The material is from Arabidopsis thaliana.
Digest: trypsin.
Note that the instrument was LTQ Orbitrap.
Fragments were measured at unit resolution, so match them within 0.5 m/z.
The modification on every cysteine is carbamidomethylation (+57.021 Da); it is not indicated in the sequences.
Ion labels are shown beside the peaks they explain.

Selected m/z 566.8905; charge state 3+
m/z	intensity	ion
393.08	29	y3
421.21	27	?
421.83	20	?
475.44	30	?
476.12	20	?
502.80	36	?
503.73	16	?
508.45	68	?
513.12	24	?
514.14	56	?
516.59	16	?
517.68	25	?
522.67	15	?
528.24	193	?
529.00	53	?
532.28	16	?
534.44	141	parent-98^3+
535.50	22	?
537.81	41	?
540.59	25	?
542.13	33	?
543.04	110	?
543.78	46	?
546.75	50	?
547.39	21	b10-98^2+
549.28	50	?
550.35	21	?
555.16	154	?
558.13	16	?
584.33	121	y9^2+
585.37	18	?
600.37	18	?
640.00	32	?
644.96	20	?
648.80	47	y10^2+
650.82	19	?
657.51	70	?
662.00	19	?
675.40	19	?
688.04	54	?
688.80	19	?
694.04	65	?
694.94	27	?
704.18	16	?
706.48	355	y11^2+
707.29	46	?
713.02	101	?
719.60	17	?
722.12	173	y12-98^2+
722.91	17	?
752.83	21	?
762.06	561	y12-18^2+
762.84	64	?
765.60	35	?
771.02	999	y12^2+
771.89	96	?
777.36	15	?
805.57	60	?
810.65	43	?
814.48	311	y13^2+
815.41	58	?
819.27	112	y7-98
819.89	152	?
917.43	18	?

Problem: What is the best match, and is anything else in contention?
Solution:
  ASEDELHLES(ph)DMDK | very high, 99%